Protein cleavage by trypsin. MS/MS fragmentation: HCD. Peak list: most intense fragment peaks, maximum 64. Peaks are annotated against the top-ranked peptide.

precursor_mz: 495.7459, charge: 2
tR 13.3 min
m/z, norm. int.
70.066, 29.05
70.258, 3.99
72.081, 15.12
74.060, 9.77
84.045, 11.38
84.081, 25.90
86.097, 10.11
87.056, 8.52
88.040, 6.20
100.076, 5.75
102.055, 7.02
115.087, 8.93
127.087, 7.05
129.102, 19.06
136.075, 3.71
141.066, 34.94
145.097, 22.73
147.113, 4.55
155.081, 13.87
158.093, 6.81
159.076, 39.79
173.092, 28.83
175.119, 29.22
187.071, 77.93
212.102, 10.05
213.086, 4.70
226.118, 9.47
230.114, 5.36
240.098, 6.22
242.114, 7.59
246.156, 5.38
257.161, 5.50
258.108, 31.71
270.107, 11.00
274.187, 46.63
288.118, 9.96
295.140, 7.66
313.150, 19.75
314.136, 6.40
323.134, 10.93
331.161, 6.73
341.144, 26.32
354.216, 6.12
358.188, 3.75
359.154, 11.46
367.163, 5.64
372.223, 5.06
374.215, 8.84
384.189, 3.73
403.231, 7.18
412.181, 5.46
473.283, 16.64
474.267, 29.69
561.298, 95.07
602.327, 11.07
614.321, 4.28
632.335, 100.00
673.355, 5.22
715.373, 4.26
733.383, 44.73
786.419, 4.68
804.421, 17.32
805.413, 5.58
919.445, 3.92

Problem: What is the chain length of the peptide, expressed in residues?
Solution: Length: 10 residues.

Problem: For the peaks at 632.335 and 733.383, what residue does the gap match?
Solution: gap=101.048; residue=threonine (T); residue mass=101.048

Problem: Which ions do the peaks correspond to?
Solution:
72.081,immonium V
74.060,immonium T
84.045,immonium E-H2O
88.040,immonium D
102.055,immonium E
145.097,int(AT-CO)
155.081,int(AT-H2O)
158.093,y1-NH3
159.076,a2
173.092,int(AT)
175.119,y1
187.071,b2
230.114,a3
240.098,b3-H2O
257.161,y2-NH3
258.108,b3
270.107,int(DAT-H2O)
274.187,y2
288.118,int(DAT)
331.161,a4
341.144,b4-H2O
358.188,y7-H2O^2+
359.154,b4
403.231,y3
412.181,b5-H2O
474.267,y4
561.298,y5
614.321,y6-H2O
632.335,y6
715.373,y7-H2O
733.383,y7
804.421,y8
919.445,y9

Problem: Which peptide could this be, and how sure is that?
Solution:
1. ADATASAEVR: almost certain, 99%

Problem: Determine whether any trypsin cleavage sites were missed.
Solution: The peptide contains none.

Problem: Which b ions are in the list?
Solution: b2, b3 and b4.

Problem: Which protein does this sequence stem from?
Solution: eIF3a PCI domain-containing protein (PANT1444_LOCUS7177, A0A7S0EDE4, Phaeocystis antarctica), residues 511 to 520 (other genes whose proteins hold it: 1).

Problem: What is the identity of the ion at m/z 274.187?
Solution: Peak m/z 274.187 -> y2: the last 2 residues (VR), charge 1+.